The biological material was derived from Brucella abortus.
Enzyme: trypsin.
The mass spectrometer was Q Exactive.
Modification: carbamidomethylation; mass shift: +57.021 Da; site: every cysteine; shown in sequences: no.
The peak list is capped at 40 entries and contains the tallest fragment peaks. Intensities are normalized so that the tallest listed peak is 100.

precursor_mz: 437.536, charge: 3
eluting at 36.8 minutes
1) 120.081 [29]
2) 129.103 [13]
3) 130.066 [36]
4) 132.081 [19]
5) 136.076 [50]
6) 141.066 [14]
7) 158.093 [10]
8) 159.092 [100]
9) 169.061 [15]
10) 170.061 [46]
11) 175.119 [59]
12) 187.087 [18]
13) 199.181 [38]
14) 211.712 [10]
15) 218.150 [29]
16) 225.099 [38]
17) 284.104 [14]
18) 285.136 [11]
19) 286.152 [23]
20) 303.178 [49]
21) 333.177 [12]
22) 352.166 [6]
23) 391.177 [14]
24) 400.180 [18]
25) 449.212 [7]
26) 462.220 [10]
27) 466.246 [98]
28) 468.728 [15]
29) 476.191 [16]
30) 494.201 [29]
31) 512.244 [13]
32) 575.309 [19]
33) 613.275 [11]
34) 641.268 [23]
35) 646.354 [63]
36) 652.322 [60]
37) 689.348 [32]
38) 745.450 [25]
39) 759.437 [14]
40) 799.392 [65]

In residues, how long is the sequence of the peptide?
Residues: 10.

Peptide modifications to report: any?
No, nothing to report.

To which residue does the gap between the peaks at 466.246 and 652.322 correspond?
Taking the difference yields 186.076, in agreement with tryptophan (W), residue mass 186.079.

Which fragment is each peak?
175.119 y1 +R | 303.178 y2 +Q | 466.246 y3 +Y | 652.322 y4 +W | 799.392 y5 +F | 468.728 y6(2+) +H | 512.244 y7(2+) +S | 158.093 y1-NH3 | 286.152 y2-NH3 | 449.212 y3-NH3 | 169.061 b2-H2O | 494.201 b5-H2O | 641.268 b6-H2O | 225.099 int. SH | 285.136 int. HF | 120.081 imm(F) | 136.076 imm(Y) | 159.092 imm(W)

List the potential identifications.
EGTSHFWYQR
P(correct): 0.99
Next best: n/a

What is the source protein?
Succinate dehydrogenase hydrophobic membrane anchor subunit (BruAb1_1879, Q57AZ3), residues 23 to 32.

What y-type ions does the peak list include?
y1, y2, y3, y4, y5, y6 and y7.

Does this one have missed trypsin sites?
Missed cleavages: none.